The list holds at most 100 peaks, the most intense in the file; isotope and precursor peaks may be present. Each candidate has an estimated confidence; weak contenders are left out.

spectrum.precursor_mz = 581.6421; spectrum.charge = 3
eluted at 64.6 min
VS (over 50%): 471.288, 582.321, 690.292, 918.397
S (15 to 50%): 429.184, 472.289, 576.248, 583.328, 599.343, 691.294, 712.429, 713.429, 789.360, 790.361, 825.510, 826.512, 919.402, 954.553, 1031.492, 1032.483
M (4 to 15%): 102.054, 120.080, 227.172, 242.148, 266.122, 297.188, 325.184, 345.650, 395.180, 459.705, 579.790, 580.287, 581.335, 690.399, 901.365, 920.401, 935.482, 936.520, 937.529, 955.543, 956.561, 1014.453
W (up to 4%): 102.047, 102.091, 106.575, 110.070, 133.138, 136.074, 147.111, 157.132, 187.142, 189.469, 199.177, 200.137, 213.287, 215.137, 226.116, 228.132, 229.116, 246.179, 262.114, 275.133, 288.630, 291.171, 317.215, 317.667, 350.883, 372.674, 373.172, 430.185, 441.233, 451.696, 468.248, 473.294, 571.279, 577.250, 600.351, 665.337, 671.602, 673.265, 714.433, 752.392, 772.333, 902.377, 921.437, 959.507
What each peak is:
102.05 → imm. E
110.07 → imm. H
120.08 → imm. F
136.07 → imm. Y
147.11 → y1
199.18 → LI-CO internal
226.12 → QP internal
227.17 → LI internal
228.13 → GAV internal
229.12 → VE internal
242.15 → IQ internal
246.18 → y2
262.11 → FN internal
266.12 → b2
288.63 → b4++
317.22 → y3
325.18 → PGAV internal
345.65 → b5++
395.18 → b6++
429.18 → b3
430.19 → b3 13C
459.71 → b7++
471.29 → y5
472.29 → y5 13C
473.29 → y5 13C2
576.25 → b4
577.25 → b4 13C
599.34 → y6
600.35 → y6 13C
673.27 → b5-NH3
690.29 → b5
691.29 → b5 13C
712.43 → y7
713.43 → y7 13C
714.43 → y7 13C2
772.33 → b6-NH3
789.36 → b6
790.36 → b6 13C
825.51 → y8
826.51 → y8 13C
901.37 → b7-NH3
918.40 → b7
919.40 → b7 13C
920.40 → b7 13C2
954.55 → y9
1014.45 → b8-NH3
1031.49 → b8
Proposed peptide: HQYFNVELIQPGAVK (near certain)
Precursor mass error: -6.1 ppm
Share of listed intensity explained: 74%
Backbone bonds with an ion: 12 of 14
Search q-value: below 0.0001
Peptide ends: one end was not made by the enzyme
Order taken from the database: H1-Q2, P11-G12

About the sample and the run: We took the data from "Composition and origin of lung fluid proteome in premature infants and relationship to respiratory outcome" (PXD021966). Sample source (organism): Homo sapiens. The sample: material: tracheal aspirate; clinical group: intubated premature infant with lung injury. Peptides were generated by digestion with trypsin. Instrument: Q Exactive (fragmentation by HCD).